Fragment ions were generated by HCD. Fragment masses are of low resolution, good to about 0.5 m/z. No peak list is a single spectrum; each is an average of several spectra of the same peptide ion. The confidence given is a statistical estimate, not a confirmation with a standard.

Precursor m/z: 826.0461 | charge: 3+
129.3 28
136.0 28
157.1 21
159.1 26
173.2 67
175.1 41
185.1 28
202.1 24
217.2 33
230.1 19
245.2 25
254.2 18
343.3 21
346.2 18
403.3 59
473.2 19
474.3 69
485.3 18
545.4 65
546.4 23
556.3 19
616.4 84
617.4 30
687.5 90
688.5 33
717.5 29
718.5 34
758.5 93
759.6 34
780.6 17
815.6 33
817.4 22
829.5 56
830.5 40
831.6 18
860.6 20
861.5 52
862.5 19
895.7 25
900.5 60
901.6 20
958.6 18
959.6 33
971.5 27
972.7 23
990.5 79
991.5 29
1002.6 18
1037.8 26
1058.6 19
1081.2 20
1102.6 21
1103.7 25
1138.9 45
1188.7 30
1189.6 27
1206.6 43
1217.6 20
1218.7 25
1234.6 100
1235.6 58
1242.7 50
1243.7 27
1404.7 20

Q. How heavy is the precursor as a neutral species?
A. Using (m/z − 1.00728) × 3, the mass is 2475.116 Da.

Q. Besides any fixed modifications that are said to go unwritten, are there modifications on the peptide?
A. No modifications to list.

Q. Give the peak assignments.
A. 157.1 is y1-H2O, 159.1 is immonium W, 175.1 is y1, 202.1 is y5++, 346.2 is y4, 403.3 is y5, 473.2 is b5, 474.3 is y6, 545.4 is y7, 546.4 is y7 13C, 616.4 is y8, 617.4 is y8 13C, 687.5 is y9, 688.5 is y9 13C, 758.5 is y10, 759.6 is y10 13C, 815.6 is b16-H2O++, 829.5 is y11, 861.5 is b8, 862.5 is b8 13C, 895.7 is b18++, 900.5 is y12, 901.6 is y12 13C, 971.5 is y13, 990.5 is b9, 991.5 is b9 13C, 1002.6 is y22++, 1037.8 is b22++, 1058.6 is y14, 1217.6 is b11-NH3, 1234.6 is b11, 1235.6 is b11 13C, 1242.7 is y16, 1243.7 is y16 13C

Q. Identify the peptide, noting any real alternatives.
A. SRGGDSWDEPFPSSAAAAAAAAGGGGR, 99%

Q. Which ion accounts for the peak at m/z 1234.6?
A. m/z 1234.6 is b11: the first 11 residues (SRGGDSWDEPF), charge 1+.

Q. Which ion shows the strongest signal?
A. For m/z 1234.6, the assignment is b11: the first 11 residues (SRGGDSWDEPF), charge 1+.

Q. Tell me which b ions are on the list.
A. b5, b8, b9, b11, b18 and b22.